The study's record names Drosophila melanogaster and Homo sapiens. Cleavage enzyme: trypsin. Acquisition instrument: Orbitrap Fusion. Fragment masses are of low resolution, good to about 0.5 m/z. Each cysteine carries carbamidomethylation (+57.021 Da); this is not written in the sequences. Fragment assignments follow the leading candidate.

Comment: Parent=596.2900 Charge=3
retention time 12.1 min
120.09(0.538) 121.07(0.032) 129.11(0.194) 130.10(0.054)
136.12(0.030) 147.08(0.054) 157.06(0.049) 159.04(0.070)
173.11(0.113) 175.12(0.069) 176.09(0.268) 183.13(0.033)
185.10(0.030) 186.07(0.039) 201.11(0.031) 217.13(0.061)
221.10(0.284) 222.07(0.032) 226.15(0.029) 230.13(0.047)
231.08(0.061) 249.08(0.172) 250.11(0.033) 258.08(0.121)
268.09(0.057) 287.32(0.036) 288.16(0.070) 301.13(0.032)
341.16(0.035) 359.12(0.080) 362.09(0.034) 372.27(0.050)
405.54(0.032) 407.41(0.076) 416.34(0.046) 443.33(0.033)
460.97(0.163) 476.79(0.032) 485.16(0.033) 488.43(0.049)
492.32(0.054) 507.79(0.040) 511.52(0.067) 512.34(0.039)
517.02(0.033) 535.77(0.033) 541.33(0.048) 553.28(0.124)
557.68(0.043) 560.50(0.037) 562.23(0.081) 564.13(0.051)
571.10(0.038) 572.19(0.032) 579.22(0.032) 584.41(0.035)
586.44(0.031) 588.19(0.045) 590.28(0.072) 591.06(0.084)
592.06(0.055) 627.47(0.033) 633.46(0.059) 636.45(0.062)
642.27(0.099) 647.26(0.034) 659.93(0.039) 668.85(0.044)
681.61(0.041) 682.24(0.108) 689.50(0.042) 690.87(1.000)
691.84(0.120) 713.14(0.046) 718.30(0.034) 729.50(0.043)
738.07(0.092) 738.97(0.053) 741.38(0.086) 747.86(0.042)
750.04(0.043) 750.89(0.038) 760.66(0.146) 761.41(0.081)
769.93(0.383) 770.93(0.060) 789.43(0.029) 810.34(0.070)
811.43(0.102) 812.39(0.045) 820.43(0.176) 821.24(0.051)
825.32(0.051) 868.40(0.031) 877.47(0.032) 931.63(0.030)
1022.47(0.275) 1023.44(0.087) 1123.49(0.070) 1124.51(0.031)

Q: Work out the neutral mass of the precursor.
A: That works out to 1785.848 Da: (m/z − 1.00728) × 3.

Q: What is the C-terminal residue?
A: Residue: arginine (R).

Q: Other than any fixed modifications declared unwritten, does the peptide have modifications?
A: No, none.

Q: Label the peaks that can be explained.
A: [(175.12, "y_1"), (416.34, "y_3"), (682.24, "y_5"), (810.34, "y_6"), (1022.47, "y_8"), (1123.49, "y_9"), (562.23, "y_9(2+)"), (642.27, "y_10(2+)"), (690.87, "y_11(2+)"), (460.97, "y_11(3+)"), (769.93, "y_13(2+)"), (820.43, "y_14(2+)"), (249.08, "b_2"), (811.43, "y_14-18(2+)"), (231.08, "b_2-18"), (221.10, "a_2"), (553.28, "y_4 or b_10(2+)"), (741.38, "y_12(2+) or b_13-18(2+)"), (120.09, "F immonium"), (1023.44, "y_8 isotope"), (1124.51, "y_9 isotope")]

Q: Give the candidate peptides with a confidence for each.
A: FTGTPCTPDKEHQLR
Est. probability: 0.99
Next best: nothing close

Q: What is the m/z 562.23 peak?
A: The signal at m/z 562.23 corresponds to y_9(2+), namely the last 9 residues (TPDKEHQLR), charge 2+.

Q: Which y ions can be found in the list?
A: y1, y3, y5, y6, y8, y9, y10, y11, y13 and y14.

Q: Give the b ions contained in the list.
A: b2.